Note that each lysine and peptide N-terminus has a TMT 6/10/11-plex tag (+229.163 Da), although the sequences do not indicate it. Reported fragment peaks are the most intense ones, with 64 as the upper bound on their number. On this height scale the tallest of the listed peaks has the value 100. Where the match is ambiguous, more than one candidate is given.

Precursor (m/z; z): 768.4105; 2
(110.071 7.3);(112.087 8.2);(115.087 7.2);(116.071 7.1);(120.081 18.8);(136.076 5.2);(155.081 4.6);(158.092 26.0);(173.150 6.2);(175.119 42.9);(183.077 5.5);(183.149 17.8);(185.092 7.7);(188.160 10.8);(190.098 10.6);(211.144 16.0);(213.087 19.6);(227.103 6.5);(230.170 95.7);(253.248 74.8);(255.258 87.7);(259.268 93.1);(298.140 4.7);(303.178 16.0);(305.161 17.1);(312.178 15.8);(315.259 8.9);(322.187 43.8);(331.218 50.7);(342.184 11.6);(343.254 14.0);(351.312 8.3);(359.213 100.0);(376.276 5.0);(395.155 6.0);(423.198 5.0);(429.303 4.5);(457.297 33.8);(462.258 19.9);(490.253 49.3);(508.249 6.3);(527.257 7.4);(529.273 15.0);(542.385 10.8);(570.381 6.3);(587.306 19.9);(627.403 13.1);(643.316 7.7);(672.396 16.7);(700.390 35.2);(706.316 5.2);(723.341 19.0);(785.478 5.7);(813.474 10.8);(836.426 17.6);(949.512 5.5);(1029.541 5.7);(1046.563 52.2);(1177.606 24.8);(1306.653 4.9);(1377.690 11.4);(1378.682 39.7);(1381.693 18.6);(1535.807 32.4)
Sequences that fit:
- EMPIIGGTGEFR, probability 0.99
Modified residues: only the fixed ones
Mass error: +3.1 ppm
Matched intensity: 56%
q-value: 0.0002
Protein: Dirigent protein (KIW84_032295, A0A9D4XSX2)
Residues: 151-162
Protein's organism: Pisum sativum
Precursor neutral mass: 1534.806 Da
Peak labels:
112.087	immonium R-17
120.081	immonium F
158.092	y1-17
175.119	y1
183.149	int(PI-28)
211.144	int(PI)
230.170	tag ion
305.161	y2-17
322.187	y2
331.218	a1
342.184	int(MPI)
359.213	b1
462.258	a2
490.253	b2
508.249	y4
587.306	b3
672.396	a4
700.390	b4
706.316	y7-17
723.341	y7
785.478	a5
813.474	b5
836.426	y8
949.512	y9
1029.541	y10-17
1046.563	y10
1177.606	y11
1535.807	parent

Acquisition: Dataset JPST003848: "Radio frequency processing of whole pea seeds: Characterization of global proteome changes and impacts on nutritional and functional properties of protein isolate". The sample under study is from Lathyrus oleraceus subsp. oleraceus. Proteins were subjected to digestion with trypsin. Spectra were acquired on Q Exactive.